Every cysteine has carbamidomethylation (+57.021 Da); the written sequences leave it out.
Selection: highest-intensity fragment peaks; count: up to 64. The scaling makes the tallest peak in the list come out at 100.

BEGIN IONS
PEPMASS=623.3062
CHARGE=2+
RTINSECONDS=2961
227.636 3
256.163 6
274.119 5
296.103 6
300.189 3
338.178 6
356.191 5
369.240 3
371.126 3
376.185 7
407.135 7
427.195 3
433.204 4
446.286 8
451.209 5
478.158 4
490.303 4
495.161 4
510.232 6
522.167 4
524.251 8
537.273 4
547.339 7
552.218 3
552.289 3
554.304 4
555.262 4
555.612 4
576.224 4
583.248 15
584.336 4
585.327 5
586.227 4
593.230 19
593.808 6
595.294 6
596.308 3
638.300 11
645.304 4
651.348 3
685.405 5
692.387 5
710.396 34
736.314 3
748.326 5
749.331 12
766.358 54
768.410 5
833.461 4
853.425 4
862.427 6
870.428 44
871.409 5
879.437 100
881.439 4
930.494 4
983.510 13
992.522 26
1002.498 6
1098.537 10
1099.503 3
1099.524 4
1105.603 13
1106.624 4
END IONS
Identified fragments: 547.339 y5 | 710.396 y6 | 870.428 y7 | 983.510 y8 | 1098.537 y9 | 376.185 b3 | 1099.503 b9 | 692.387 y6-H2O | 300.189 internal SVL
Candidates, best first:
* FDICYTSVLK (firm, 99%)
Modified residues: only the fixed ones
Formula: C57H88N12O17S
Calculated monoisotopic mass: 1244.6111 Da
Mass error: -10.6 ppm
Intensity explained: 21%
Cleavages seen: 6 of 9
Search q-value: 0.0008
Precursor neutral mass: 1244.598 Da
Stretches of unproven order: T6-L9

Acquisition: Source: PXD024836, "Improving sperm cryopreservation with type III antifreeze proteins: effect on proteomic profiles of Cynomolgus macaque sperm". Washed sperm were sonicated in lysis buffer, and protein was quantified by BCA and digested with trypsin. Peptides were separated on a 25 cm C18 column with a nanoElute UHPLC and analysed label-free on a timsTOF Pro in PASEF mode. enzyme=trypsin. Mass spectrometer: timsTOF Pro.